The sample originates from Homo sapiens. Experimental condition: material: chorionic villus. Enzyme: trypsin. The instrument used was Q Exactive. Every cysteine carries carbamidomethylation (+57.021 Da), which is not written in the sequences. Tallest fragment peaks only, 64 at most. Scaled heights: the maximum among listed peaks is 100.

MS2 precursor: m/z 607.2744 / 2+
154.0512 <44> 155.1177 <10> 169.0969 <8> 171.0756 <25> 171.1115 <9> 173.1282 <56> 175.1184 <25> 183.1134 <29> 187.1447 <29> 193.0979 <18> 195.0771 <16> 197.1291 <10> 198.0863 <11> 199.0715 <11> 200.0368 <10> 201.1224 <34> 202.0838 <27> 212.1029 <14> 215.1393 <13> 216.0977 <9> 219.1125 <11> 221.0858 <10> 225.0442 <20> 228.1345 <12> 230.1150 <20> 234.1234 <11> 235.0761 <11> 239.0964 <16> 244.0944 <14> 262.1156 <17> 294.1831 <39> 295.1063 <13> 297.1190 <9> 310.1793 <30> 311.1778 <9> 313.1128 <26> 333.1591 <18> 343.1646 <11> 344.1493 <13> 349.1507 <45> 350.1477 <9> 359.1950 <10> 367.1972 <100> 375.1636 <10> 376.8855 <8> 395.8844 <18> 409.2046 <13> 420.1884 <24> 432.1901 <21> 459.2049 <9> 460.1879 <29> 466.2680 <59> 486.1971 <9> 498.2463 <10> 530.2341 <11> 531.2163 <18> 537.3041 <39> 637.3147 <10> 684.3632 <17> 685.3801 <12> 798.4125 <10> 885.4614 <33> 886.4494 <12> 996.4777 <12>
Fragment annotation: {"294.1831": "y2", "171.0756": "b2-CH4SO", "409.2046": "y3", "235.0761": "b2", "637.3147": "y5"}
Candidates, best first:
#1 SM[Oxidation]QDVVEDFK, 90%
Mods: oxidation on M2 | Chemical formula: C51H80N12O20S | Precursor error: +0.8 ppm | Source protein: Keratin, type II cytoskeletal 7 (KRT7, P08729) | Residues the ladder does not order: S1-M2, Q3-V5, V6-E7, F9-K10
Apparently also in the isolation window: VTQSNFAVGYK (2+), giving b2 201.1224, y3 367.1972, y4 466.2680, y5 537.3041, y7 798.4125